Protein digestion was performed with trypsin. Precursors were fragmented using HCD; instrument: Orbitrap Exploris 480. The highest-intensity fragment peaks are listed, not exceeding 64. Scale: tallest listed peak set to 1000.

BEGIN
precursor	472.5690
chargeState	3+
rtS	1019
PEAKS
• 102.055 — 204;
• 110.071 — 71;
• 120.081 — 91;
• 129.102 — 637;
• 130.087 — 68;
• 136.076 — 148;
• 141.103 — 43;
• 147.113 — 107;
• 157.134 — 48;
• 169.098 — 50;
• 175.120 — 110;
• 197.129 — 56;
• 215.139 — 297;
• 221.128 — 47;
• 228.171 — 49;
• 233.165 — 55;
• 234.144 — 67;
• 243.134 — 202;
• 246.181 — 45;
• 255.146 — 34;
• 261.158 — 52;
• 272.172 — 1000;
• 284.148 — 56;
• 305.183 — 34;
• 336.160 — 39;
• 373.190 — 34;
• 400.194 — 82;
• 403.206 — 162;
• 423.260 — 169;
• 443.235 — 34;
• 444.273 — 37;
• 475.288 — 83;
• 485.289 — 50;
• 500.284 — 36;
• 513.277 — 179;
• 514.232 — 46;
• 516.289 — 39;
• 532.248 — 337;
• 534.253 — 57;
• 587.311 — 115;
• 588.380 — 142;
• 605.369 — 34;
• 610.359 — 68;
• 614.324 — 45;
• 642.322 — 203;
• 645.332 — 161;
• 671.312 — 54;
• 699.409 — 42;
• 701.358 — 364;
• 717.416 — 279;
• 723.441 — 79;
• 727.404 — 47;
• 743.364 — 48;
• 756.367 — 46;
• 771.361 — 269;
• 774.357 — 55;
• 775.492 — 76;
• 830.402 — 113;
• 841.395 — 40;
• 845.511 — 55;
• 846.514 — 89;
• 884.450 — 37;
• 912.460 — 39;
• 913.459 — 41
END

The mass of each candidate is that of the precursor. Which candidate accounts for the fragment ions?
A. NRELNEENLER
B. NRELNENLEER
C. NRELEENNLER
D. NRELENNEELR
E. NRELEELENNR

NRELEELENNR, labeled E. The matched b and y ions number 4 for A, 4 for B, 6 for C, 5 for D and 9 for E.

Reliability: secure, 99%
Ion assignments: 102.055: imm. E, 175.120: y1, 400.194: b3, 403.206: y3, 513.277: b4, 514.232: y4-H2O, 532.248: y4, 614.324: a5, 642.322: b5, 645.332: y5, 743.364: a6, 756.367: y6-H2O, 771.361: b6, 884.450: b7